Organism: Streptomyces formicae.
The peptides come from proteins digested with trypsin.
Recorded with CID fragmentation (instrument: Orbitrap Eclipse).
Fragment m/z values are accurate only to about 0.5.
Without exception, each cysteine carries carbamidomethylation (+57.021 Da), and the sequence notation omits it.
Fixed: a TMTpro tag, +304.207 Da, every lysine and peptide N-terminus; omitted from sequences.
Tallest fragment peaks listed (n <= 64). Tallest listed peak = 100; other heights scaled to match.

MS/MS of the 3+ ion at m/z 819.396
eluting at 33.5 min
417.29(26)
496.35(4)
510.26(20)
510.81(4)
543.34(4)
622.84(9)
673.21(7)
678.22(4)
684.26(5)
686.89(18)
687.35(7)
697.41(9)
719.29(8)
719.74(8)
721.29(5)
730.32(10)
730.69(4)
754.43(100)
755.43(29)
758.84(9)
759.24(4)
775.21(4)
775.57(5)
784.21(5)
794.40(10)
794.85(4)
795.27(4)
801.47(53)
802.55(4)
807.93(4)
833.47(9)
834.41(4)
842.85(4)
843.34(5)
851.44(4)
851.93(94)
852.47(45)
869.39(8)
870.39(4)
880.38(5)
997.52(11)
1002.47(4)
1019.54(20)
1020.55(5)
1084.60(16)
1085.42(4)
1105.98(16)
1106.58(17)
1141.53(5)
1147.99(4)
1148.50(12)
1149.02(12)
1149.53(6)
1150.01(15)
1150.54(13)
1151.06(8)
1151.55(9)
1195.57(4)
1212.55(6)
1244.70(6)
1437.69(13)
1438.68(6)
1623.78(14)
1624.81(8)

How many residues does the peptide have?
The peptide is 21 residues long.

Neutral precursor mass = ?
It comes to 2455.166 Da, via (m/z − 1.00728) × 3.

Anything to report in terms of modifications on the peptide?
None to report.

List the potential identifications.
RQEDGEPQQSGADGPGPAEAR, 0.99

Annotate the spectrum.
417.29 b4++, 510.26 b6++, 543.34 y5, 622.84 b8++, 686.89 b9++, 697.41 y7, 719.29 y15++, 730.32 b10++, 754.43 y8, 755.43 y8 iso1, 758.84 b11++, 794.40 b12++, 833.47 b4, 834.41 b4 iso1, 851.44 y9-H2O, 851.93 b13++, 869.39 y9, 870.39 y9 iso1, 880.38 b14++, 997.52 y11, 1002.47 b6-NH3, 1019.54 b6, 1020.55 b6 iso1, 1084.60 y12, 1085.42 y12 iso1, 1105.98 b19++, 1141.53 b20++, 1195.57 y13-NH3, 1212.55 y13, 1244.70 b8, 1437.69 y15, 1438.68 y15 iso1, 1623.78 y17, 1624.81 y17 iso1

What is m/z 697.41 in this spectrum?
Ion: y7. m/z: 697.41. Corresponds to the last 7 residues (PGPAEAR), charge 1+.

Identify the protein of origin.
nitric oxide dioxygenase (KY5_4021c, A0A291QBF7), residues 29 to 49.